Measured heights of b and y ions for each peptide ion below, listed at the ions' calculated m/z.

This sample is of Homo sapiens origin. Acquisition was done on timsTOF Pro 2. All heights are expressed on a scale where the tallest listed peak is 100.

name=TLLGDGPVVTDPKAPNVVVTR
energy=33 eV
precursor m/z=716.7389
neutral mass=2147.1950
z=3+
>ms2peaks
215.139 <40> b2+
328.223 <33> b3+
385.245 <27> b4+
474.303 <37> y4+
492.303 <47> y9++
500.271 <28> b5+
540.830 <22> y10++
598.343 <43> y11++
647.356 <9> b13++
648.867 <26> y12++
687.415 <10> y6+
698.401 <66> y13++
747.936 <8> y14++
753.414 <8> b8+
784.468 <39> y7+
796.462 <17> y15++
824.973 <69> y16++
855.505 <35> y8+
882.486 <60> y17++
910.997 <87> y18++
967.539 <100> y19++
983.600 <42> y9+
1024.081 <18> y20++
1080.652 <45> y10+
1195.679 <18> y11+
1296.727 <17> y12+
1364.742 <17> b14+

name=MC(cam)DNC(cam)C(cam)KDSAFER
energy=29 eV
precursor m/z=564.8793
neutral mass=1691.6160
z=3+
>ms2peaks
292.078 <6> b2+
304.162 <16> y2+
407.105 <30> b3+
426.714 <32> y7++
451.230 <31> y3+
506.729 <11> y8++
521.148 <28> b4+
522.267 <22> y4+
586.745 <25> y9++
609.299 <59> y5+
643.766 <39> y10++
681.179 <7> b5+
701.280 <28> y11++
724.326 <100> y6+
781.295 <66> y12++
852.421 <17> y7+
1012.452 <24> y8+
1242.401 <5> b10+
1286.525 <12> y10+
1401.552 <14> y11+

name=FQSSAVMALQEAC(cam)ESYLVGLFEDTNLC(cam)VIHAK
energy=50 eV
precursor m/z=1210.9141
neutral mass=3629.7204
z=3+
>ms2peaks
355.209 <100> y3+
363.166 <43> b3+
364.200 <29> y6++
450.198 <14> b4+
468.293 <14> y4+
521.235 <57> b5+
620.304 <50> b6+
751.344 <53> b7+
822.381 <68> b8+
935.466 <13> b9+
1063.524 <33> b10+
1184.569 <14> y20++
1192.567 <33> b11+
1220.088 <57> y21++
1263.604 <33> b12+
1284.609 <50> y22++
1348.638 <16> y23++
1405.180 <33> y24++
1440.699 <28> y25++
1506.219 <61> y26++
1555.753 <75> y27++
1591.272 <30> y28++
1634.788 <47> y29++
1678.304 <47> y30++

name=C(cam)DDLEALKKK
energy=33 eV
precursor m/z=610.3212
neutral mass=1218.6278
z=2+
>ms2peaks
275.208 <100> y2+
276.065 <67> b2+
391.092 <23> b3+
403.303 <75> y3+
504.176 <23> b4+
516.387 <67> y4+
587.424 <98> y5+
633.218 <21> b5+
704.256 <21> b6+
716.466 <52> y6+
829.551 <85> y7+
944.578 <85> y8+
1073.530 <50> b9+

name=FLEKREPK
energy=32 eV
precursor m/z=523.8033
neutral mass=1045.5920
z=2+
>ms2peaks
244.166 <28> y2+
261.160 <62> b2+
373.208 <30> y3+
529.309 <91> y4+
657.404 <100> y5+
674.398 <23> b5+
786.447 <62> y6+
803.441 <29> b6+
899.531 <58> y7+

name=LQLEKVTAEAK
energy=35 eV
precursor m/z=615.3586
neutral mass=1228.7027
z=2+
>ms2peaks
218.150 <15> y2+
242.150 <22> b2+
347.193 <37> y3+
355.234 <90> b3+
418.230 <15> y4+
519.277 <100> y5+
618.346 <67> y6+
711.440 <38> b6+
746.441 <29> y7+
875.483 <73> y8+
883.525 <7> b8+
988.567 <31> y9+
1012.567 <15> b9+

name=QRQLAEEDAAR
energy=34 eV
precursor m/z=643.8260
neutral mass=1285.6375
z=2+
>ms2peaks
317.193 <98> y3+
526.310 <45> b4+
690.305 <47> y6+
726.389 <49> b6+
761.342 <20> y7+
970.459 <49> b8+
1002.485 <100> y9+
1041.496 <69> b9+
1112.533 <55> b10+

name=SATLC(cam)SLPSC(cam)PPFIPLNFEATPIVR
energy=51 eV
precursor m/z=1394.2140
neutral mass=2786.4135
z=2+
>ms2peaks
484.324 <43> y4+
620.271 <82> b6+
656.409 <43> y6+
733.355 <20> b7+
785.452 <79> y7+
917.440 <27> b9+
932.520 <100> y8+
1077.470 <68> b10+
1256.700 <43> y11+
1531.728 <91> b14+

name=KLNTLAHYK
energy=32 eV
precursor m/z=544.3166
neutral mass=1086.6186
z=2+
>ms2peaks
310.176 <94> y2+
356.229 <72> b3+
447.235 <78> y3+
457.277 <100> b4+
518.272 <50> y4+
631.356 <19> y5+
641.398 <19> b6+
846.447 <96> y7+
959.531 <70> y8+

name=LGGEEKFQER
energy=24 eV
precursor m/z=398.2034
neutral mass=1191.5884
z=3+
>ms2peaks
304.162 <38> y2+
483.238 <23> y7++
511.749 <100> y8++
540.259 <36> y9++
579.289 <12> y4+
707.383 <59> y5+
836.426 <13> y6+

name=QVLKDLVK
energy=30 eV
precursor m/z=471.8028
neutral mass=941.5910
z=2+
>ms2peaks
246.181 <100> y2+
474.292 <51> y4+
584.340 <61> b5+
602.387 <62> y5+
715.471 <68> y6+

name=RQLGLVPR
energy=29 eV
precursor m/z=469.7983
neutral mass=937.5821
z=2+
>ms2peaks
272.172 <24> y2+
371.240 <61> y3+
455.272 <80> b4+
484.324 <100> y4+
541.346 <27> y5+
568.357 <25> b5+
654.430 <26> y6+
667.425 <60> b6+
764.478 <38> b7+
782.488 <45> y7+